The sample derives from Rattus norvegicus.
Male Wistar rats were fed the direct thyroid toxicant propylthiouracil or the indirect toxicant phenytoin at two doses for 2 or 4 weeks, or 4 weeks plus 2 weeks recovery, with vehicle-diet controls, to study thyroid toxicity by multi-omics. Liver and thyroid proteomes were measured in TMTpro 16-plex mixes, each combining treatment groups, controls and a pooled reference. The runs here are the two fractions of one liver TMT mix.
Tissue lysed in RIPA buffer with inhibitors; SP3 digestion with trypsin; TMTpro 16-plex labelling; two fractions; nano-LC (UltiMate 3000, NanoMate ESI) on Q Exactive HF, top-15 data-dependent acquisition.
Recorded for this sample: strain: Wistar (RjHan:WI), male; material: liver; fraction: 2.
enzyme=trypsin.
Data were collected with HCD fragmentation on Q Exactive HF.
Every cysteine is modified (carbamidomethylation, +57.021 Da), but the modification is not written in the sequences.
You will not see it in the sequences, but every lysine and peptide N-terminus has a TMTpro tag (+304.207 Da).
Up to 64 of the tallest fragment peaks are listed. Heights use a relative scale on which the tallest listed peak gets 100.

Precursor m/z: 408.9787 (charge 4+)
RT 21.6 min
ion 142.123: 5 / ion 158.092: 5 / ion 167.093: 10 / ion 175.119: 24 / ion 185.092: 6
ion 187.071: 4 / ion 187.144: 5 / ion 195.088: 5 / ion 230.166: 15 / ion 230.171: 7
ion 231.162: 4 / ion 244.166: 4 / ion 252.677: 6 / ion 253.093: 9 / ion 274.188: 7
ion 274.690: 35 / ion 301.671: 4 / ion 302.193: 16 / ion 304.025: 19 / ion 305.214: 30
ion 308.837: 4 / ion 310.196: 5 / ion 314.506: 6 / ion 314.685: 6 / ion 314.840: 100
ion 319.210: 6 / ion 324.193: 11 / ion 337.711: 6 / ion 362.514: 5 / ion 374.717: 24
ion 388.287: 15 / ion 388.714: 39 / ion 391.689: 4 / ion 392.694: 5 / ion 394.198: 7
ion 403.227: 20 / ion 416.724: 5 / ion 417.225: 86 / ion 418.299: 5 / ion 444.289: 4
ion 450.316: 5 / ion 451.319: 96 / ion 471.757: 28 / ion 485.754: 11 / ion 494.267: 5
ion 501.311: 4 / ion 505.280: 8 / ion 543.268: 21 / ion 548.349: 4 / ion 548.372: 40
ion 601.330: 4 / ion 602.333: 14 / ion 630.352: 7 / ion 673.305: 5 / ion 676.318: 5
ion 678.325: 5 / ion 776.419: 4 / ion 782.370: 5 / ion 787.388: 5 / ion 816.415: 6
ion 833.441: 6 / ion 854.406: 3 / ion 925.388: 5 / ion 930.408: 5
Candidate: RGEEGHDPK [99%]
Chemical formula: C57[13C]14H115N17[15N]4O22; Explained intensity: 49%; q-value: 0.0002; Protein match: Heterogeneous nuclear ribonucleoprotein A3 (Hnrnpa3, Q6URK4); Position in protein: 21-29; Organism: Rattus norvegicus; Observed mass: 1631.886 Da; Residues the ladder does not order: G2-E3
Explained peaks:
ion	m/z
internal GH-28	167.093
internal GE	187.071
internal GH	195.088
b1^2+	231.162
internal HD	253.093
y2^2+	274.690
whole tag	305.214
b3^2+	324.193
b7^3+	362.514
b4^2+	388.714
b5^2+	417.225
y1	451.319
b6^2+	485.754
b2-17	501.311
b7^2+	543.268
y2	548.372
b3-17	630.352
b4	776.419
b5-17	816.415
b5	833.441